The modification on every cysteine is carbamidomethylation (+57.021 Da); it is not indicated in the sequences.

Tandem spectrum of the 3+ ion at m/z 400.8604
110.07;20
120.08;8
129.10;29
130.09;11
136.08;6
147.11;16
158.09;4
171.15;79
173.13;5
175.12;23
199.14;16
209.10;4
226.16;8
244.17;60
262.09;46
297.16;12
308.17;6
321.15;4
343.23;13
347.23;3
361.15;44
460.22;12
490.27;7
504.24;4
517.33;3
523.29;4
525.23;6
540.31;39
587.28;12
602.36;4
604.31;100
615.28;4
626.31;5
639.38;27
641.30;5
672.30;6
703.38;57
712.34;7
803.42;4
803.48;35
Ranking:
#1 VM[Oxidation]ELAHEEAR | probable, 90%
Modified residues: oxidation on M2; Calculated monoisotopic mass: 1199.5605 Da; Bonds covered: 4 of 9; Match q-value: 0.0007; Stretches of unproven order: V1-L4, E7-A9
Labelled peaks:
110.07;20 (Imm-H)
120.08;8 (?)
129.10;29 (?)
130.09;11 (?)
136.08;6 (?)
147.11;16 (?)
158.09;4 (y1-NH3)
171.15;79 (?)
173.13;5 (?)
175.12;23 (y1)
199.14;16 (?)
209.10;4 (?)
226.16;8 (?)
244.17;60 (?)
262.09;46 (?)
297.16;12 (?)
308.17;6 (?)
321.15;4 (y5++)
343.23;13 (?)
347.23;3 (?)
361.15;44 (?)
460.22;12 (?)
490.27;7 (?)
504.24;4 (y4)
517.33;3 (?)
523.29;4 (?)
525.23;6 (?)
540.31;39 (?)
587.28;12 (?)
602.36;4 (?)
604.31;100 (?)
615.28;4 (?)
626.31;5 (?)
639.38;27 (?)
641.30;5 (y5)
672.30;6 (?)
703.38;57 (?)
712.34;7 (y6)
803.42;4 (?)
803.48;35 (?)
Looks chimeric with: VVNM[Oxidation]VPK (2+, m/z 401.73): y1 147.11, b2 199.14, y2 244.17, y3 343.23, b4 460.22, y4 490.27, y5 604.31, y6 703.38

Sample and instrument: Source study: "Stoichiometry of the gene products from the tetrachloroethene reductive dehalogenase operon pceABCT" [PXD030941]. Cell-free extracts and soluble and membrane fractions from cultures grown on H2 with tetrachloroethene were analysed by discovery shotgun proteomics. These runs guided peptide selection for a targeted, heavy-peptide quantification. Proteins were subjected to digestion with trypsin. Instrument used: Orbitrap Exploris 480.